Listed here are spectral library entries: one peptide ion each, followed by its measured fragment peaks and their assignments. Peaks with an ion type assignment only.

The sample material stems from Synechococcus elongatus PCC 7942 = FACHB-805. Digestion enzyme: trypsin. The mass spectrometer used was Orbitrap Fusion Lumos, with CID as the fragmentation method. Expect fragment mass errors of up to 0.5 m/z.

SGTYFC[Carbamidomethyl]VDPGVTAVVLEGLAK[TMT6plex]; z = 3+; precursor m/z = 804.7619
376.29 (542) (y1),
377.25 (92) (y1 M+1),
429.35 (45) (y2-H2O),
447.39 (502) (y2),
448.37 (98) (y2 M+1),
556.27 (41) (b5),
560.45 (150) (y3),
561.43 (36) (y3 M+1),
599.47 (55) (y4-H2O),
617.50 (325) (y4),
618.49 (90) (y4 M+1),
678.55 (28) (b13^2),
727.85 (106) (b14^2),
746.46 (100) (y5),
747.52 (35) (y5 M+1),
768.43 (25) (b15-H2O^2),
777.61 (322) (b15^2),
815.33 (104) (b7),
816.36 (43) (b7 M+1),
834.18 (280) (b16^2),
859.56 (39) (y6),
898.75 (197) (b17^2),
927.25 (706) (b18^2),
930.35 (102) (b8),
931.32 (48) (b8 M+1),
983.78 (944) (b19^2),
1019.30 (1000) (b20^2),
1183.46 (57) (b11),
1184.46 (40) (b11 M+1),
1454.60 (64) (b14),
1455.61 (58) (b14 M+1),
1553.65 (71) (b15),
1554.66 (51) (b15 M+1)
How sure: very high, 99%

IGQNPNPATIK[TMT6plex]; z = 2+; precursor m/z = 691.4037
299.22 (41) (b3),
376.33 (615) (y1),
377.40 (86) (y1 M+1),
385.33 (54) (a4),
396.32 (87) (b4-NH3),
413.28 (253) (b4),
414.36 (50) (b4 M+1),
472.45 (94) (y2-NH3),
485.46 (210) (y7^2),
489.44 (271) (y2),
490.39 (88) (y2 M+1),
493.34 (35) (b5-NH3),
542.52 (143) (y8^2),
590.54 (326) (y3),
591.48 (103) (y3 M+1),
606.62 (97) (y9^2),
607.44 (226) (b6-NH3),
608.42 (67) (b6-NH3 M+1),
624.37 (228) (b6),
625.47 (104) (b6 M+1),
635.18 (86) (y10^2),
661.65 (85) (y4),
740.53 (41) (y5-H2O),
758.59 (996) (y5),
759.57 (365) (y5 M+1),
775.42 (52) (b8-NH3),
792.59 (60) (b8),
872.60 (126) (y6),
873.66 (43) (y6 M+1),
893.63 (40) (b9),
969.67 (1000) (y7),
970.70 (491) (y7 M+1),
988.56 (70) (b10-H2O),
989.67 (79) (b10-NH3),
1006.72 (129) (b10),
1007.62 (73) (b10 M+1),
1083.73 (83) (y8),
1084.70 (39) (y8 M+1)
How sure: very high, 99%